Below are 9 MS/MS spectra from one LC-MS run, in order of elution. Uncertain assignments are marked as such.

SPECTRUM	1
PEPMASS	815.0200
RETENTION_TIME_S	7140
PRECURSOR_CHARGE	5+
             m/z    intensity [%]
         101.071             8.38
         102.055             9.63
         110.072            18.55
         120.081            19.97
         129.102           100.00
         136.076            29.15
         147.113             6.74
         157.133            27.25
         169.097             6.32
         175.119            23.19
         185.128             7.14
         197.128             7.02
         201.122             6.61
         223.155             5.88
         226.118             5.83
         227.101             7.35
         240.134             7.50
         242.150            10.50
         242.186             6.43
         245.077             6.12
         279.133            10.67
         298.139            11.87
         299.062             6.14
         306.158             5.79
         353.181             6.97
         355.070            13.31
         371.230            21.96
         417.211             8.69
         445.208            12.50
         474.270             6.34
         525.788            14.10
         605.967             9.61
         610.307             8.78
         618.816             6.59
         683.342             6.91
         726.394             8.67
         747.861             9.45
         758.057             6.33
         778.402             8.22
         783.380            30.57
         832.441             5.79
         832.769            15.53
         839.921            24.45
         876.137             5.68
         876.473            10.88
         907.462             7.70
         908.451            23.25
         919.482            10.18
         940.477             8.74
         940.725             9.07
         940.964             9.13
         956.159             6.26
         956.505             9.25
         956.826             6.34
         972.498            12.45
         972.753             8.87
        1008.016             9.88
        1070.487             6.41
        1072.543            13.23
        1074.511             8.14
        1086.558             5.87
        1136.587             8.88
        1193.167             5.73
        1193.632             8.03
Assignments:
| m/z | ion |
|---|---|
| 101.071 | imm. Q |
| 102.055 | imm. E |
| 110.072 | imm. H |
| 136.076 | imm. Y |
| 157.133 | a2 |
| 175.119 | y1 |
| 185.128 | b2 |
| 242.150 | IQ internal |
| 242.186 | LK internal |
| 245.077 | DE internal |
| 371.230 | LKE internal |
| 474.270 | y4 |
| 525.788 | y8 2+ |
| 605.967 | y15 3+ |
| 610.307 | y10-NH3 2+ |
| 618.816 | y10 2+ |
| 683.342 | y11 2+ |
| 747.861 | y12 2+ |
| 758.057 | y19 3+ |
| 783.380 | y13 2+ |
| 839.921 | y14 2+ |
| 876.137 | y22 3+ |
| 876.473 | y22 3+ iso1 |
| 908.451 | y15 2+ |
| 972.498 | y16 2+ |
| 1008.016 | y17 2+ |
| 1072.543 | y18 2+ |
| 1074.511 | b9 |
| 1086.558 | y27 3+ |
| 1136.587 | y19 2+ |
Candidate peptides: {"ALKDEEKMELQ(+0.98)EIQLKEAKHIAEEADRKYEEVAR": "low, 40%", "ALKDEEKMELQEIQ(+0.98)LKEAKHIAEEADRKYEEVAR": "low, 40%", "ALKDEEKMELQEIQLKEAKHIAEEADRKYEEVAR as its M+1 isotope": "very low, 15%"}
Protein's organism: Homo sapiens

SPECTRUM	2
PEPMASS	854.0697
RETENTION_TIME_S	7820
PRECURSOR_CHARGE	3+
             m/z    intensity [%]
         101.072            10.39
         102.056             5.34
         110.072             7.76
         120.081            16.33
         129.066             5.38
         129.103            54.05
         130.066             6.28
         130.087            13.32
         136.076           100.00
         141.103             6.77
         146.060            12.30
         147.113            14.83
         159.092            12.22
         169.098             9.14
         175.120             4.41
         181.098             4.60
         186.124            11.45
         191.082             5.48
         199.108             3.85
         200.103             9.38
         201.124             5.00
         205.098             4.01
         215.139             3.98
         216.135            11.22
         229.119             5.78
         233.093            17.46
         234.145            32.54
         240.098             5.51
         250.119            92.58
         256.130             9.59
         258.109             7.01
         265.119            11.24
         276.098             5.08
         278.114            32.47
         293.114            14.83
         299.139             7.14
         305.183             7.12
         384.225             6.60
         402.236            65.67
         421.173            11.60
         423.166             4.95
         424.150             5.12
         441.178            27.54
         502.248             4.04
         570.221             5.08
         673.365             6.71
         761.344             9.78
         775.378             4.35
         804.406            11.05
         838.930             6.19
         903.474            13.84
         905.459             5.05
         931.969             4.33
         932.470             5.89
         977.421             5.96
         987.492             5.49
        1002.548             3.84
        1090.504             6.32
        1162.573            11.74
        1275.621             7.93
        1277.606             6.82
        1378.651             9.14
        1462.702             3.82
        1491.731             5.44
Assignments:
| m/z | ion |
|---|---|
| 101.072 | imm. Q |
| 102.056 | imm. E |
| 129.103 | y1-H2O |
| 130.087 | y1-NH3 |
| 136.076 | imm. Y |
| 141.103 | PA-CO internal |
| 147.113 | y1 |
| 159.092 | imm. W |
| 169.098 | PA internal |
| 186.124 | GK internal |
| 215.139 | LT internal |
| 216.135 | y2-H2O |
| 234.145 | y2 |
| 240.098 | EQ-H2O internal |
| 250.119 | a2 |
| 256.130 | PAS internal |
| 258.109 | EQ internal |
| 265.119 | YE-CO internal |
| 278.114 | b2 |
| 293.114 | YE internal |
| 305.183 | y3 |
| 384.225 | y4-H2O |
| 402.236 | y4 |
| 421.173 | YEQ internal |
| 423.166 | b3-H2O |
| 424.150 | b3-NH3 |
| 441.178 | b3 |
| 502.248 | VMRD internal |
| 570.221 | b4 |
| 673.365 | y6 |
| 804.406 | y7 |
| 838.930 | y15 2+ |
| 903.474 | y8 |
| 931.969 | y16 2+ |
| 932.470 | y16 2+ iso1 |
| 987.492 | y17-NH3 2+ |
| 1002.548 | y9 |
| 1162.573 | y10 |
| 1277.606 | y11 |
| 1378.651 | y12 |
| 1491.731 | y13 |
Candidate peptides: {"NYYEQWGKLTDC(+57.02)VVMRDPASK": "very high, 99%"}
Precursor error: -0.5 ppm | Explained intensity: 81% | Protein's organism: Homo sapiens | Residues the ladder does not order: N1-Y2, G7-K8, R16-D17

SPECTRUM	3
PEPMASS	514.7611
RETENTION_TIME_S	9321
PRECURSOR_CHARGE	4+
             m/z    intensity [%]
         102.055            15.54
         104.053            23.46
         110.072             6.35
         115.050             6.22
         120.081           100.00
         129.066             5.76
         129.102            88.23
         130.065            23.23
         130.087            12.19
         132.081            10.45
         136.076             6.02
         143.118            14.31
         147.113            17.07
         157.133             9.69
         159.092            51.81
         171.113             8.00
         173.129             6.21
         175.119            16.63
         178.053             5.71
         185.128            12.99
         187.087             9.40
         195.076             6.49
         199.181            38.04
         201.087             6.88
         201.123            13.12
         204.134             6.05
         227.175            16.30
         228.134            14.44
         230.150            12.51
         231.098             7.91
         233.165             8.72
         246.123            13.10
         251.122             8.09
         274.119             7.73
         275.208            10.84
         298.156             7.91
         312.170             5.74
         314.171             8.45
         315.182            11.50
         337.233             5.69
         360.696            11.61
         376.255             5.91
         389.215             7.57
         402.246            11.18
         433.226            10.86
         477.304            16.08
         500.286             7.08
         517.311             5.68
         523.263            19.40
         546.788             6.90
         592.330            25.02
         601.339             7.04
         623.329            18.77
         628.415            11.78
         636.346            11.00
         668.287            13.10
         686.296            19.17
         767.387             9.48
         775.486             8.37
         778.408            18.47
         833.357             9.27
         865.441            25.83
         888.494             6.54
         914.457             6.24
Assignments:
| m/z | ion |
|---|---|
| 102.055 | a1 |
| 104.053 | imm. M |
| 115.050 | GG internal |
| 120.081 | imm. F |
| 129.102 | y1-H2O |
| 130.087 | y1-NH3 |
| 143.118 | IG-CO internal |
| 147.113 | y1 |
| 159.092 | imm. W |
| 171.113 | IG internal |
| 173.129 | LS-CO internal |
| 201.123 | LS internal |
| 228.134 | IGG internal |
| 230.150 | y4-H2O 2+ |
| 231.098 | a2 |
| 246.123 | SW-CO internal |
| 274.119 | SW internal |
| 275.208 | y2 |
| 315.182 | WK internal |
| 376.255 | y3 |
| 433.226 | y7 2+ |
| 477.304 | y4 |
| 546.788 | y10 2+ |
| 592.330 | y5 |
| 686.296 | b5-H2O |
| 778.408 | y6 |
| 865.441 | y7 |
Candidate peptides: {"EEWKMFIGGLSWDTTKK": "very high, 99%"}
Precursor error: +0.8 ppm | Explained intensity: 59% | Protein's organism: Homo sapiens | Residues the ladder does not order: E1-I7, G8-L10

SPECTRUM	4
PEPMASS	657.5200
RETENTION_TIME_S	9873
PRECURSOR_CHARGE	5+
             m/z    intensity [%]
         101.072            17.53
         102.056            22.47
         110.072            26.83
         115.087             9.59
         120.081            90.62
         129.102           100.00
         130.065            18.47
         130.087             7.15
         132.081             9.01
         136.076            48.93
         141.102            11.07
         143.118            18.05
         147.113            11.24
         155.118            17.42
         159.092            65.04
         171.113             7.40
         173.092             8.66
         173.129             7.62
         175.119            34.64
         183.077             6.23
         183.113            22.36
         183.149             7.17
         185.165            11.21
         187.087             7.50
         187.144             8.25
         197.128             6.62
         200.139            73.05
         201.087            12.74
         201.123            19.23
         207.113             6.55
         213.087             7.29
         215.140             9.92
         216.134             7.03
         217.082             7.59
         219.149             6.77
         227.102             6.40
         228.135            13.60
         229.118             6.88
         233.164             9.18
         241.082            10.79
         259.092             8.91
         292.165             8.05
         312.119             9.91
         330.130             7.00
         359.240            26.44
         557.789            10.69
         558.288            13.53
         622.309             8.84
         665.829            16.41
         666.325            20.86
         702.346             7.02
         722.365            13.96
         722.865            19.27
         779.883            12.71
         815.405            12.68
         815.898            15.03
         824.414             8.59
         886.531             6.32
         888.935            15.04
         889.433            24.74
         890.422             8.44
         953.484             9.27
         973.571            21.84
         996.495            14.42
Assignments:
| m/z | ion |
|---|---|
| 101.072 | imm. Q |
| 102.056 | imm. E |
| 120.081 | imm. F |
| 136.076 | imm. Y |
| 159.092 | imm. W |
| 173.092 | EA-CO internal |
| 173.129 | LS-CO internal |
| 175.119 | y1 |
| 183.077 | EA-H2O internal |
| 183.113 | LS-H2O internal |
| 200.139 | a2 |
| 201.087 | EA internal |
| 201.123 | LS internal |
| 216.134 | KS internal |
| 217.082 | SE internal |
| 228.135 | b2 |
| 229.118 | DL internal |
| 241.082 | EE-H2O internal |
| 259.092 | EE internal |
| 292.165 | YK internal |
| 312.119 | EAE-H2O internal |
| 330.130 | EAE internal |
| 359.240 | y3 |
| 557.789 | y10 2+ |
| 558.288 | y10 2+ iso1 |
| 622.309 | y11 2+ |
| 665.829 | y12 2+ |
| 666.325 | y12 2+ iso1 |
| 702.346 | y6 |
| 722.365 | y13 2+ |
| 722.865 | y13 2+ iso1 |
| 779.883 | y14 2+ |
| 815.405 | y15 2+ |
| 888.935 | y16 2+ |
| 889.433 | y16 2+ iso1 |
| 996.495 | y18 2+ |
Candidate peptides: {"NLQEAEEWYKSKFADLSEAANRNNDALR as its M+1 isotope": "low, 55%", "N(+0.98)LQEAEEWYKSKFADLSEAANRNNDALR": "very low, 15%", "NLQ(+0.98)EAEEWYKSKFADLSEAANRNNDALR": "very low, 15%"}
Protein's organism: Homo sapiens

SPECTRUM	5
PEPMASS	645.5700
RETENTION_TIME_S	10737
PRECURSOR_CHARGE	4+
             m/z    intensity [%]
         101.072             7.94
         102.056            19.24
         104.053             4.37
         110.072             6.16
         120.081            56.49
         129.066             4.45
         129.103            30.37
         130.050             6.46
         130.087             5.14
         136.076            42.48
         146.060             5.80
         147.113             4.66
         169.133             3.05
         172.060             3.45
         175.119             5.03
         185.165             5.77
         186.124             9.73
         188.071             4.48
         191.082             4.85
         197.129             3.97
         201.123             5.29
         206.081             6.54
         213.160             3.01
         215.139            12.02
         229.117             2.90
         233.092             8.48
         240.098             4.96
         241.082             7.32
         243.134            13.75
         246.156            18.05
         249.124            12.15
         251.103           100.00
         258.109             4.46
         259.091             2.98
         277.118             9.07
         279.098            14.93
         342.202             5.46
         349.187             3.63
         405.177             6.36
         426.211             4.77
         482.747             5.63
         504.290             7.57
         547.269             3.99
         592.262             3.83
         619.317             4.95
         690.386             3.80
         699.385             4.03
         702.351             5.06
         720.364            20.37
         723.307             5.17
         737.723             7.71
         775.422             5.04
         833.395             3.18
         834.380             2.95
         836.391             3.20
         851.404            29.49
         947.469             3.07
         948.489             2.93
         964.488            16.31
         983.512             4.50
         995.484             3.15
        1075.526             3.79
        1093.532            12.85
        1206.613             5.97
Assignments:
| m/z | ion |
|---|---|
| 101.072 | imm. Q |
| 102.056 | imm. E |
| 104.053 | imm. M |
| 120.081 | imm. F |
| 129.103 | y1-H2O |
| 130.087 | y1-NH3 |
| 136.076 | imm. Y |
| 147.113 | y1 |
| 185.165 | VI-CO internal |
| 186.124 | y2-H2O |
| 201.123 | EV-CO internal |
| 213.160 | VI internal |
| 215.139 | IE-CO internal |
| 229.117 | EV internal |
| 240.098 | EQ-H2O internal |
| 243.134 | IE internal |
| 249.124 | FE-CO internal |
| 251.103 | a2 |
| 258.109 | EQ internal |
| 277.118 | FE internal |
| 279.098 | b2 |
| 342.202 | IEV internal |
| 349.187 | YGK internal |
| 405.177 | FEQ internal |
| 482.747 | y9 2+ |
| 504.290 | y5 |
| 547.269 | y10 2+ |
| 619.317 | y6 |
| 702.351 | y7-H2O |
| 720.364 | y7 |
| 833.395 | y8-H2O |
| 834.380 | y8-NH3 |
| 851.404 | y8 |
| 947.469 | y9-NH3 |
| 964.488 | y9 |
| 1075.526 | y10-H2O |
| 1093.532 | y10 |
| 1206.613 | y11 |
Candidate peptides: {"DYFEQYGKIEVIEIMTDRGSGK as its M+1 isotope": "high, 90%"}
Explained intensity: 79% | Residues the ladder does not order: D1-Y2, F3-V11, R18-G21

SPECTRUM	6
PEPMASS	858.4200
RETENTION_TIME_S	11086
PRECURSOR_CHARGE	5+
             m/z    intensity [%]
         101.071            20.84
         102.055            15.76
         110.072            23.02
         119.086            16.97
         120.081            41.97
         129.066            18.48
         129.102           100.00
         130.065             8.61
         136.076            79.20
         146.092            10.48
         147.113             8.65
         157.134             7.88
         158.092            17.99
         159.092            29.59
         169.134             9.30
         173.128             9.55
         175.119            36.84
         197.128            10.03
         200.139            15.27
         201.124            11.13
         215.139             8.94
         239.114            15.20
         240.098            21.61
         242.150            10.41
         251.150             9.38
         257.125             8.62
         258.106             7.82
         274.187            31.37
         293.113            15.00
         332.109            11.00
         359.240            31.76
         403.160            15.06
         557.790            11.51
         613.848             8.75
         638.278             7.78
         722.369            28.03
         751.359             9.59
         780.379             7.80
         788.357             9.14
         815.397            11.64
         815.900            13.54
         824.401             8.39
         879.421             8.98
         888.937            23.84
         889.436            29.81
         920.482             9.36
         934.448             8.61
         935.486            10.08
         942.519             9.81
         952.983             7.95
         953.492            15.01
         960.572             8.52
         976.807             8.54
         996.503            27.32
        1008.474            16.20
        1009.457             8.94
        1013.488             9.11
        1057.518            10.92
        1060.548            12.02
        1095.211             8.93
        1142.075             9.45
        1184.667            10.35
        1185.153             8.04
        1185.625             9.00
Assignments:
| m/z | ion |
|---|---|
| 101.071 | a1 |
| 102.055 | imm. E |
| 120.081 | imm. F |
| 136.076 | imm. Y |
| 158.092 | y1-NH3 |
| 159.092 | imm. W |
| 173.128 | LS-CO internal |
| 175.119 | y1 |
| 200.139 | AK internal |
| 201.124 | LS internal |
| 239.114 | b2-H2O |
| 240.098 | b2-NH3 |
| 242.150 | LQ internal |
| 257.125 | b2 |
| 258.106 | QE internal |
| 293.113 | YE internal |
| 359.240 | y3 |
| 403.160 | b3-NH3 |
| 557.790 | y10 2+ |
| 722.369 | y13 2+ |
| 788.357 | b7-H2O |
| 815.397 | y15 2+ |
| 815.900 | y15 2+ iso1 |
| 888.937 | y16 2+ |
| 889.436 | y16 2+ iso1 |
| 952.983 | y17 2+ |
| 953.492 | y17 2+ iso1 |
| 996.503 | y18 2+ |
| 1060.548 | y19 2+ |
| 1142.075 | y20 2+ |
Candidate peptides: {"QQYESVAAKNLQEAEEWYKSKFADLSEAANRNNDALR as its M+1 isotope": "high, 85%"}
Explained intensity: 57% | Protein's organism: Homo sapiens | Residues the ladder does not order: Y3-W17, A23-D24, L25-E27, A28-D34, A35-L36

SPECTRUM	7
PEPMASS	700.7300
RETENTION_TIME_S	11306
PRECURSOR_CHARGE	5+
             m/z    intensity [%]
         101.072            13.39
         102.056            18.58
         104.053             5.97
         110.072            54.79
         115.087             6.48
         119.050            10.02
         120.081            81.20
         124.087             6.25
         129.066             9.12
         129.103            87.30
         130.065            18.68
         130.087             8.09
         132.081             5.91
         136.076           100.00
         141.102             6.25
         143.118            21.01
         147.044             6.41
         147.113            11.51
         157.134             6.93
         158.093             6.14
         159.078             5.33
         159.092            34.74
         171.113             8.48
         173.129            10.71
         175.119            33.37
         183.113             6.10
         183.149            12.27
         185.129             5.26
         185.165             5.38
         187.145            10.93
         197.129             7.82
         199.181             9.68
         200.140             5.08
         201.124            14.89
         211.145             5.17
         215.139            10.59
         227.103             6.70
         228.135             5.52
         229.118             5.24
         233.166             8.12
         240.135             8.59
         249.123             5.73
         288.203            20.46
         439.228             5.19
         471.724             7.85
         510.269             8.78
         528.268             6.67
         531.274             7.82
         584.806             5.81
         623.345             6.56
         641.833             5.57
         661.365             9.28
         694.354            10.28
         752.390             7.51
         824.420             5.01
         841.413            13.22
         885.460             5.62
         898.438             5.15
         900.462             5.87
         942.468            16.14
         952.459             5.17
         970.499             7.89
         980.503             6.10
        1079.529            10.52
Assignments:
| m/z | ion |
|---|---|
| 102.056 | imm. E |
| 104.053 | imm. M |
| 110.072 | imm. H |
| 120.081 | imm. F |
| 136.076 | imm. Y |
| 143.118 | GI-CO internal |
| 158.093 | y1-NH3 |
| 159.092 | imm. W |
| 171.113 | GI internal |
| 175.119 | y1 |
| 183.149 | PI-CO internal |
| 187.145 | IT-CO internal |
| 197.129 | IT-H2O internal |
| 211.145 | PI internal |
| 215.139 | IT internal |
| 249.123 | TF internal |
| 288.203 | y2 |
| 694.354 | y5 |
| 841.413 | y6 |
| 942.468 | y7 |
| 952.459 | y14 2+ |
| 1079.529 | y8 |
Candidate peptides: {"(+42.01)-YPIEHGIITNWDDMEKIWHHTFYNELR": "high, 90%"}
Precursor error: -9.1 ppm | Explained intensity: 55% | Residues the ladder does not order: Y1-D13, M14-H19, Y23-E25

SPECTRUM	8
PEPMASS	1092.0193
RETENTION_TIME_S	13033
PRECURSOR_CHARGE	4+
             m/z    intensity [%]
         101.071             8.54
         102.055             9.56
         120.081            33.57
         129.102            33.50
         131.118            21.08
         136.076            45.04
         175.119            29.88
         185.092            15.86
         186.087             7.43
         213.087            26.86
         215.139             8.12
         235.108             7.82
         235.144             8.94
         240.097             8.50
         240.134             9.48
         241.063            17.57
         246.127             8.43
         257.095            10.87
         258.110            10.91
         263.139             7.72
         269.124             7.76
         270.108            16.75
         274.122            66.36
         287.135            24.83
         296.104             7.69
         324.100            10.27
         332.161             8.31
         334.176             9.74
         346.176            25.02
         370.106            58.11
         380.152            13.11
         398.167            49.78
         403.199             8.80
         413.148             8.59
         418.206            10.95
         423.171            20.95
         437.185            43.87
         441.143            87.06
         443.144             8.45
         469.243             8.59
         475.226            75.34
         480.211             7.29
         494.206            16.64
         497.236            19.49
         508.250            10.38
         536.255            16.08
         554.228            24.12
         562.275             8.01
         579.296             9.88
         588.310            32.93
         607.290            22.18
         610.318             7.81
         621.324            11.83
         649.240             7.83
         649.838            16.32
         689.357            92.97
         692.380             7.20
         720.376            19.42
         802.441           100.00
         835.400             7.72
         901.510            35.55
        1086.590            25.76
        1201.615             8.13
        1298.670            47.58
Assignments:
| m/z | ion |
|---|---|
| 101.071 | imm. Q |
| 102.055 | imm. E |
| 120.081 | imm. F |
| 136.076 | imm. Y |
| 175.119 | y1 |
| 185.092 | PD-CO internal |
| 186.087 | GQ internal |
| 213.087 | PD internal |
| 215.139 | IT internal |
| 235.144 | YV-CO internal |
| 240.097 | EQ-H2O internal |
| 246.127 | a2 |
| 258.110 | EQ internal |
| 263.139 | YV internal |
| 270.108 | PDG internal |
| 274.122 | b2 |
| 287.135 | y2-NH3 |
| 296.104 | C(+57.02)Y-CO internal |
| 324.100 | C(+57.02)Y internal |
| 334.176 | YVA internal |
| 398.167 | PDGQ internal |
| 418.206 | y3 |
| 423.171 | C(+57.02)YV internal |
| 437.185 | b3 |
| 475.226 | y4 |
| 494.206 | C(+57.02)YVA internal |
| 497.236 | PDGQV internal |
| 536.255 | b4 |
| 579.296 | a5 |
| 588.310 | y5 |
| 607.290 | b5 |
| 610.318 | PDGQVI internal |
| 649.838 | y12 2+ |
| 689.357 | y6 |
| 692.380 | a6 |
| 720.376 | b6 |
| 802.441 | y7 |
| 835.400 | b7 |
| 901.510 | y8 |
| 1086.590 | y10 |
| 1201.615 | y11 |
| 1298.670 | y12 |
Candidate peptides: {"LC(+57.02)YVALDFEQEMATAASSSSLEK(+43.01)SYELPDGQVITIGNER": "high, 90%"}
Precursor error: +0.4 ppm | Explained intensity: 72% | Residues the ladder does not order: L1-C2, F8-L27, G30-Q31, N37-E38

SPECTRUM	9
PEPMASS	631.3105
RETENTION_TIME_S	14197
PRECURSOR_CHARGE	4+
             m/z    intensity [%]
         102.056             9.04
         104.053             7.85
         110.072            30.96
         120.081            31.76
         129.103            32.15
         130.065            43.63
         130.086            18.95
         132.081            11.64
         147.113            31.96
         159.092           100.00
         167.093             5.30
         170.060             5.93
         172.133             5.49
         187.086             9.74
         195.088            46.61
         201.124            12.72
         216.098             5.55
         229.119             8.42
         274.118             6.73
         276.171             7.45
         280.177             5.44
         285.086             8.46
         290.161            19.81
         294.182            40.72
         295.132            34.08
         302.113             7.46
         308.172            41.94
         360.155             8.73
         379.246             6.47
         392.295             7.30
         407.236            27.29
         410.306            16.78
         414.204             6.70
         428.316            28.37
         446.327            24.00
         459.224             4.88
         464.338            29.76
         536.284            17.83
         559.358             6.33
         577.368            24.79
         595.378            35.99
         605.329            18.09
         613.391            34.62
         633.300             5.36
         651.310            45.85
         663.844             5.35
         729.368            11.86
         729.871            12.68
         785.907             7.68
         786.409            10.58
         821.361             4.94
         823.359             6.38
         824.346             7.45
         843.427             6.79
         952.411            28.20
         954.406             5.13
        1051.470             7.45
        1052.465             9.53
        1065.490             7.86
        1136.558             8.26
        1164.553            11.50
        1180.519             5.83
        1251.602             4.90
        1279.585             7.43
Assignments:
| m/z | ion |
|---|---|
| 102.056 | imm. E |
| 104.053 | imm. M |
| 110.072 | imm. H |
| 120.081 | imm. F |
| 129.103 | y1-H2O |
| 130.086 | y1-NH3 |
| 147.113 | y1 |
| 159.092 | imm. W |
| 167.093 | a2 |
| 195.088 | b2 |
| 201.124 | VE-CO internal |
| 229.119 | VE internal |
| 274.118 | DW-CO internal |
| 276.171 | y2-H2O |
| 280.177 | a3 |
| 290.161 | b3-H2O |
| 294.182 | y2 |
| 302.113 | DW internal |
| 308.172 | b3 |
| 379.246 | a4 |
| 407.236 | b4 |
| 536.284 | b5 |
| 633.300 | b6-H2O |
| 651.310 | b6 |
| 663.844 | y10 2+ |
| 729.368 | y11 2+ |
| 729.871 | y11 2+ iso1 |
| 785.907 | y12 2+ |
| 786.409 | y12 2+ iso1 |
| 843.427 | y13 2+ |
| 952.411 | b8 |
| 1065.490 | b9 |
| 1164.553 | y18 2+ |
Candidate peptides: {"HGIVEDWDLMERFMEQVIFK": "very high, 99%"}
Precursor error: -0.2 ppm | Explained intensity: 60% | Protein's organism: Homo sapiens | Residues the ladder does not order: H1-G2, E11-I18

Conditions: Sampled organism(s): Homo sapiens. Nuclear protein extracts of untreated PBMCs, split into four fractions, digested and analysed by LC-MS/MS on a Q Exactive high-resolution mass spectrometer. Peptides were produced with trypsin as the protease. The experiment used HCD for fragmentation.